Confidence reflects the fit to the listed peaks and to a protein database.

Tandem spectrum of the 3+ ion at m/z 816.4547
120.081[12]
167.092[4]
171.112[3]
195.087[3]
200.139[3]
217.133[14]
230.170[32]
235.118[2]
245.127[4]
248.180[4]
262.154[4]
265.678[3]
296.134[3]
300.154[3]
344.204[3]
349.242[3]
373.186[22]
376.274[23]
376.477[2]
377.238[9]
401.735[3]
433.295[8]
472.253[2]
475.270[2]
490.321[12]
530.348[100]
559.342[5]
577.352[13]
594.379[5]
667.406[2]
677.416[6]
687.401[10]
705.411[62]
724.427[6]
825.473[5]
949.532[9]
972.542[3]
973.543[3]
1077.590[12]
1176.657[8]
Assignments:
y(1): 376.274
y(2): 433.295
y(3): 530.348
y(3)++: 265.678
y(4): 667.406
y(5): 724.427
y(6): 825.473
y(7): 972.542
b(1): 377.238
b(2): 490.321
b(3): 577.352
b(4): 705.411
b(6): 949.532
b(7): 1077.590
b(8): 1176.657
b(3)-H2O: 559.342
b(4)-H2O: 687.401
a(1): 349.242
a(4): 677.416
int(GH-CO): 167.092
int(VA): 171.112
int(GH): 195.087
int(PF-CO): 217.133
int(HP): 235.118
int(PF): 245.127
int(TGH): 296.134
int(VAE): 300.154
int(QPF): 373.186
int(PFQV): 472.253
F immonium: 120.081
tag ion: 230.170
y(7) M+1: 973.543
Likeliest peptide: [TMT6plex]-FLSQPFQVAEVFTGHPGK[TMT6plex] (prob. 0.99)
Modifications: a TMT 6/10/11-plex tag on the N-terminus and a TMT 6/10/11-plex tag on K18
Chemical formula: C110[13C]8H177N25[15N]2O29
Calculated mass: 2446.3415 Da
Explained intensity: 94%
Bonds covered: 14 of 17
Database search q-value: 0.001

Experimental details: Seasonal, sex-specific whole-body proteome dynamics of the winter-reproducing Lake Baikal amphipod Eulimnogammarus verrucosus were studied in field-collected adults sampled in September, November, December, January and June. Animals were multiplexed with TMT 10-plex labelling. Conditions of this sample: organism: Eulimnogammarus verrucosus; material: whole body; setting: lake littoral, field collected. Enzymatic digestion was performed using trypsin. MS/MS acquired on Q Exactive HF. Processing: isotope clusters collapsed and converted to charge 1; other peaks left as measured.